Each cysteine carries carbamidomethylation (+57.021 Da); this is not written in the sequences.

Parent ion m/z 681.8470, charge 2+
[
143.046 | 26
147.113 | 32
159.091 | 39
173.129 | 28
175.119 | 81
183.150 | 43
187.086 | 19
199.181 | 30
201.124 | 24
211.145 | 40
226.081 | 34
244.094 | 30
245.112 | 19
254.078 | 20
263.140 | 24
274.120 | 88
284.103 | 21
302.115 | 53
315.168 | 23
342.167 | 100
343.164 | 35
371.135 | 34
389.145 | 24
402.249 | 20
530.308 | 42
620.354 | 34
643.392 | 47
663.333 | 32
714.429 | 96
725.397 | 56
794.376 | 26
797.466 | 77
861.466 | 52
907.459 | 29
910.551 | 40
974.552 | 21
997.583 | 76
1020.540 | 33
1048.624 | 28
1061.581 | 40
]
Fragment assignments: 175.12 y(1) | 402.25 y(3) | 530.31 y(4) | 643.39 y(5) | 714.43 y(6) | 861.47 y(7) | 974.55 y(8) | 1061.58 y(9) | 302.12 b(2) | 389.15 b(3) | 797.47 y(7)-CH4SO | 910.55 y(8)-CH4SO | 997.58 y(9)-CH4SO | 284.10 b(2)-H2O | 371.14 b(3)-H2O | 274.12 a(2) | 173.13 int SL-CO | 201.12 int SL | 159.09 Imm-W
Call: DWSLM[+15.9949]ALQNIR
Assignment confidence: 0.99
Mods: oxidation on M5; Calculated monoisotopic mass: 1361.6762 Da; Share of listed intensity explained: 56%; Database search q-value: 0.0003; Measured neutral mass: 1361.679 Da; Stretches of unproven order: D1-W2, N9-I10

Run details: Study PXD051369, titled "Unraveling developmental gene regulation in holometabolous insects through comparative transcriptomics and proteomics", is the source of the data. The sample derives from Bombyx mori. Recorded for this sample: material: whole animal; time: pupa, day 3 post-pupation; stage: pupa. Proteolysis was carried out with trypsin. Setup: Orbitrap Exploris 480, HCD.